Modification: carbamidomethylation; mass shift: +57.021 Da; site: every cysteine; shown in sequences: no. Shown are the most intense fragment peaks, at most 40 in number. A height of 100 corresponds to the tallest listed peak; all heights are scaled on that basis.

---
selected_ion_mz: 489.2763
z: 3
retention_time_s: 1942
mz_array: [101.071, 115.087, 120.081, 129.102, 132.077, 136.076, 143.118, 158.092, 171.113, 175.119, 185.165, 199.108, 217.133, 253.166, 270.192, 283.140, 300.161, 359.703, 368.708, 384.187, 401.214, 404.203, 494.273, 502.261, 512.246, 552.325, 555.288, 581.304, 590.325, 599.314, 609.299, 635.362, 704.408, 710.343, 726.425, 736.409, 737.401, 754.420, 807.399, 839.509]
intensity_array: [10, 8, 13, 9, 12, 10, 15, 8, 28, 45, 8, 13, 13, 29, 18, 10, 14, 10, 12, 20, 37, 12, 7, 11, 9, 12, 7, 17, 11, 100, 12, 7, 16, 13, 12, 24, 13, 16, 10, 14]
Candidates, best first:
#1 LRPGQTTLPTPER	99%
Mods: none
Elemental formula: C63H108N20O20
Calculated mass: 1464.8049 Da
Matched intensity: 67%
Bond coverage: 7 of 12
Observed mass: 1464.807 Da
Residues the ladder does not order: L1-R2, P3-Q5, P11-E12
Fragment ions: 175.119 -> y1 | 401.214 -> y3 | 502.261 -> y4 | 599.314 -> y5 | 300.161 -> y5^2+ | 270.192 -> b2 | 552.325 -> b5 | 754.420 -> b7 | 158.092 -> y1-NH3 | 384.187 -> y3-NH3 | 581.304 -> y5-H2O | 253.166 -> b2-NH3 | 635.362 -> b6-H2O | 736.409 -> b7-H2O | 368.708 -> b7-H2O^2+ | 726.425 -> a7 | 171.113 -> int PT-CO | 199.108 -> int PT | 283.140 -> int PGQ | 101.071 -> immonium Q

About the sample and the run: The material is from Synechococcus elongatus PCC 7942 = FACHB-805. Enzyme: trypsin. Measurements were performed with Q Exactive as the instrument.